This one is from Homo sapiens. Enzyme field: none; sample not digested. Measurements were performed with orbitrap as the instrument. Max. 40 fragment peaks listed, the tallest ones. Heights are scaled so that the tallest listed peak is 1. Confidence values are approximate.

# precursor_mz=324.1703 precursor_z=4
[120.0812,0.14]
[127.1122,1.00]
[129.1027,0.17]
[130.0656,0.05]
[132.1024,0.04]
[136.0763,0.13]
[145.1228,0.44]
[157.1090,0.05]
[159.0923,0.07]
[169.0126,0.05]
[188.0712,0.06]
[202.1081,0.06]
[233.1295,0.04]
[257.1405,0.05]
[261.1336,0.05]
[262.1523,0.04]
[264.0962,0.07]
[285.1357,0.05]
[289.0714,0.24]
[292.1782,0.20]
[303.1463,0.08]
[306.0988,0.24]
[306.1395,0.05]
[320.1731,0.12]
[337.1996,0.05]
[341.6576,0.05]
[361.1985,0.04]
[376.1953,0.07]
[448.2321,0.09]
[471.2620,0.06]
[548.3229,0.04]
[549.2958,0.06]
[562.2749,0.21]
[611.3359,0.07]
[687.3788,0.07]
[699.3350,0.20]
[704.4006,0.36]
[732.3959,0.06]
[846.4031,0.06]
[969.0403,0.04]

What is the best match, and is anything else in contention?
RYKFHNSRW
Confidence: 0.99
Other candidates: nothing close

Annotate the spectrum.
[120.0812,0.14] [F immonium]
[127.1122,1.00] [n/a]
[129.1027,0.17] [n/a]
[130.0656,0.05] [n/a]
[132.1024,0.04] [n/a]
[136.0763,0.13] [Y immonium]
[145.1228,0.44] [n/a]
[157.1090,0.05] [n/a]
[159.0923,0.07] [W immonium]
[169.0126,0.05] [n/a]
[188.0712,0.06] [n/a]
[202.1081,0.06] [n/a]
[233.1295,0.04] [n/a]
[257.1405,0.05] [n/a]
[261.1336,0.05] [n/a]
[262.1523,0.04] [n/a]
[264.0962,0.07] [n/a]
[285.1357,0.05] [n/a]
[289.0714,0.24] [n/a]
[292.1782,0.20] [a2]
[303.1463,0.08] [b2-NH3]
[306.0988,0.24] [n/a]
[306.1395,0.05] [n/a]
[320.1731,0.12] [b2]
[337.1996,0.05] [n/a]
[341.6576,0.05] [y5-NH3++]
[361.1985,0.04] [y2]
[376.1953,0.07] [n/a]
[448.2321,0.09] [y3]
[471.2620,0.06] [n/a]
[548.3229,0.04] [n/a]
[549.2958,0.06] [n/a]
[562.2749,0.21] [y4]
[611.3359,0.07] [n/a]
[687.3788,0.07] [n/a]
[699.3350,0.20] [y5]
[704.4006,0.36] [a5]
[732.3959,0.06] [b5]
[846.4031,0.06] [y6]
[969.0403,0.04] [n/a]